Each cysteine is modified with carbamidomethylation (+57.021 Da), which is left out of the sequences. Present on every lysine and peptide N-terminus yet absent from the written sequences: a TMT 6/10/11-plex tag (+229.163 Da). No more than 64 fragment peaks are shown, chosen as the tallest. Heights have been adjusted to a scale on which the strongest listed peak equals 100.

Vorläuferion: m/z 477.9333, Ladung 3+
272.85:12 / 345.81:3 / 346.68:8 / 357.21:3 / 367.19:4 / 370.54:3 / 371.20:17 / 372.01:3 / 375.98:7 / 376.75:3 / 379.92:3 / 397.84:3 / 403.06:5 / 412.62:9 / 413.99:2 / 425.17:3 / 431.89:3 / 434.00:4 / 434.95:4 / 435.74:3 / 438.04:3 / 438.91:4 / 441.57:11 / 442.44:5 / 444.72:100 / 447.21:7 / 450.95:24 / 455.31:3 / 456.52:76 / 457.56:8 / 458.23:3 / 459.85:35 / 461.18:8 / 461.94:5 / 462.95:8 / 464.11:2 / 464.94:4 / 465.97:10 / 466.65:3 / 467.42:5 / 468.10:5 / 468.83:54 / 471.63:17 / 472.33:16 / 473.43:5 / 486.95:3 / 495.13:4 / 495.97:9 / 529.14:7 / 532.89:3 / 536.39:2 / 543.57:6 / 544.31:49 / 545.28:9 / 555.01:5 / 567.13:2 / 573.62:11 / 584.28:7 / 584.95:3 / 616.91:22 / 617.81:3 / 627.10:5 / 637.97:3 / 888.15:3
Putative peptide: HM(ox)LNM(ox)PAK, probability 0.99
Chemical formula: C56[13C]8H108N14[15N]2O16S2
Calculated monoisotopic mass: 1430.7780 Da
Error: +0.1 ppm
Protein: Bromodomain-containing factor 1 (BDF1, P35817)
Organism: Saccharomyces cerevisiae
Measured neutral mass: 1430.778 Da
Assigned peaks:
272.85	y3²⁺
367.19	b1
371.20	b4²⁺
444.72	b5²⁺
447.21	y2
459.85	y6²⁺
544.31	y3
545.28	y3 13C

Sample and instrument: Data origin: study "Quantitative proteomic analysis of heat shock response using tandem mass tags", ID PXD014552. Sample source (organism): Saccharomyces cerevisiae. Reduction (TCEP), alkylation (iodoacetamide), chloroform-methanol cleanup, trypsin digestion, Sep-Pak desalting, TMT 2-plex labelling, basic-pH C18 fractionation into super-fractions, nano-LC C18 on Orbitrap Fusion/Lumos with CID MS2 ion trap and SPS-HCD MS3 (multinotch). Sample conditions: run type: fraction series; method: TMT 2-plex, multinotch SPS-MS3, Orbitrap Fusion; fraction: fraction 5. The fragment scans are low resolution (about ±0.5 m/z).